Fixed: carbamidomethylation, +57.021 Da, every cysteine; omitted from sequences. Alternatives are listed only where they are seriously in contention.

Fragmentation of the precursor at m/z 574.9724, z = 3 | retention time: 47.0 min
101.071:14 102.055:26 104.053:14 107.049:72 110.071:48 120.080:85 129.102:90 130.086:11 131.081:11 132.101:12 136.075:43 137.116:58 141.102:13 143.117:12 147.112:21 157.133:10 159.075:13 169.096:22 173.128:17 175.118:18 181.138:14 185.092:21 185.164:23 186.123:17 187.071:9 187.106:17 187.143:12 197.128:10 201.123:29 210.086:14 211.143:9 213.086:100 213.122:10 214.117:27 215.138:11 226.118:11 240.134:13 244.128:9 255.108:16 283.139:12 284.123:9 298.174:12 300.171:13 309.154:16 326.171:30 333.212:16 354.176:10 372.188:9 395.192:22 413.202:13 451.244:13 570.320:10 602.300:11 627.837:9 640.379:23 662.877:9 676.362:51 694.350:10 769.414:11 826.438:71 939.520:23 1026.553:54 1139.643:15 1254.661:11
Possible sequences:
#1 GGVSAPDISLGEGHLSVK | very high, 99%
Theoretical neutral mass: 1721.8948 Da; Mass error: +0.3 ppm; Intensity explained: 44%; Bond coverage: 11 of 17; Organism: Homo sapiens; Neutral mass: 1721.895 Da; Order taken from the database: G1-V3, S4-A5, G13-L15, S16-V17
Fragment ions:
129.102 y1-H2O
826.438 y8
1026.553 y10
676.362 y13++
110.071 Imm-H
326.171 PDI internal
214.117 b3
102.055 Imm-E
939.520 y9
640.379 y6
147.112 y1
186.123 a3
333.212 y3
1139.643 y11
413.202 PDIS internal
283.139 b4-H2O
1254.661 y12
769.414 y7
215.138 y4-NH3++
130.086 y1-NH3
226.118 GVS-H2O internal
354.176 b5-H2O
570.320 y11++
284.123 APD internal
372.188 b5
244.128 GVS internal
627.837 y12++

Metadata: Species of origin: Homo sapiens. Experimental condition: material: cell lysate; method: SILAC, Q Exactive; silac pair: MCF-10A vs MCF-7. Fragmented by HCD.